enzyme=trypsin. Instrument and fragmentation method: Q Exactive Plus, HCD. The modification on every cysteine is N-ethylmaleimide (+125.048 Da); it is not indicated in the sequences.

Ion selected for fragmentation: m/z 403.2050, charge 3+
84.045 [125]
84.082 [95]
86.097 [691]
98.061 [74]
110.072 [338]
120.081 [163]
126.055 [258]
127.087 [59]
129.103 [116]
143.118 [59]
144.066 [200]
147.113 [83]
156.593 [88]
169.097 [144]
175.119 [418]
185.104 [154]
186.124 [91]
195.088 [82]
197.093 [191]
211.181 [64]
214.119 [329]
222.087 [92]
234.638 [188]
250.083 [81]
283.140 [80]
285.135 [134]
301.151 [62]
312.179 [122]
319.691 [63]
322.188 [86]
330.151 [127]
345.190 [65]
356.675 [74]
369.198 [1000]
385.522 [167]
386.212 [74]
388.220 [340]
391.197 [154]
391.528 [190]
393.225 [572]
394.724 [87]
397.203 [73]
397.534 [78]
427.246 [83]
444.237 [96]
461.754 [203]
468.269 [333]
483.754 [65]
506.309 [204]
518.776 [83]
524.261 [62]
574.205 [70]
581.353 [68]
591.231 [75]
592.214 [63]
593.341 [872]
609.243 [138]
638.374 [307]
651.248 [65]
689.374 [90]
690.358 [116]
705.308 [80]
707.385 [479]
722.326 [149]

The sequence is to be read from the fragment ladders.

The uncharged mass of the precursor at m/z 403.2050 (3+) is 1206.593 Da.

y-ion ladder, read starting at the C-terminus, from H2O plus a proton (19.018):
y1 175.119: +156.101 = R
y2 312.179: +137.060 = H
y3 369.198: +57.019 = G
y4 468.269: +99.071 = V
y5 581.353: +113.084 = L/I
y6 638.374: +57.021 = G
Whole peptide (MH+) minus the last y ion: 569.23 = an unassigned stretch

Reading, N- to C-terminus: {569.23}GLVGHR (unresolved stretches are given as masses). L stands for leucine or isoleucine, which have the same mass.

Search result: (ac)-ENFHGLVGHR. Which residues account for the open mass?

(ac)-ENFH weighs 569.223, for the gap of 569.23.
Total: 1206.589 Da calculated, 1206.593 Da from the precursor.

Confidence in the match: 90%
Marked peaks:
175.119 y1
312.179 y2
156.593 y2^2
369.198 y3
185.104 y3^2
468.269 y4
234.638 y4^2
581.353 y5
638.374 y6
319.691 y6^2
388.220 y7^2
461.754 y8^2
518.776 y9^2
609.243 b5-H2O
722.326 b6-H2O
144.066 a1
397.203 p-H2O^3
195.088 int HG
285.135 int FH
84.045 Imm-E-H2O
86.097 Imm-L/I
110.072 Imm-H
120.081 Imm-F
397.534 p-H2O^3+i